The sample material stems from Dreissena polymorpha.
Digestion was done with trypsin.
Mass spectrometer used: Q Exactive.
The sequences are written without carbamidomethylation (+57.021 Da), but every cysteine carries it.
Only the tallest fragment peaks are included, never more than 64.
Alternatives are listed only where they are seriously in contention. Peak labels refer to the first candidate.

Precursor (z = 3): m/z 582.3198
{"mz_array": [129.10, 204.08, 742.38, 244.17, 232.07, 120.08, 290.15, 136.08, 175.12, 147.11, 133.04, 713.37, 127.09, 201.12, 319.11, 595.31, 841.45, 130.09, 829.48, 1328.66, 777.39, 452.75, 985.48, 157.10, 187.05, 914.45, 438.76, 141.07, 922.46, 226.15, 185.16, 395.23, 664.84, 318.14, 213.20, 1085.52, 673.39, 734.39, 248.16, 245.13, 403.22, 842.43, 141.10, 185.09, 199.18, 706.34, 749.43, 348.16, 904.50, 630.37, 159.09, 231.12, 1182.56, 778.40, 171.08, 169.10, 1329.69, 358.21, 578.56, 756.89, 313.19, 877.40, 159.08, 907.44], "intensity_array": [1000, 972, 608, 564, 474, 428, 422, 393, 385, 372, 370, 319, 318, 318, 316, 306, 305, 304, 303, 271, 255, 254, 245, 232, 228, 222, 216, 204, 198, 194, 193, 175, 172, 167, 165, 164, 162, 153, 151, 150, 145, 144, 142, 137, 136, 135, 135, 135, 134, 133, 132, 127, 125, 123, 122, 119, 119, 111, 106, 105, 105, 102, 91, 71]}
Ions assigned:
147.11 → y1 +K
248.16 → y2 +T
395.23 → y3 +F
595.31 → y5 +AE
742.38 → y6 +F
841.45 → y7 +V
129.10 → b2++ +KK
403.22 → b7++
904.50 → b8 +V
452.75 → b8++
130.09 → y1-NH3
313.19 → int NVV
348.16 → int FAE
120.08 → immonium F
Peptide matches: {"KKHPAENVVFAEFTK": "99%"}
Theoretical neutral mass: 1743.9308 Da
Intensity explained: 28%
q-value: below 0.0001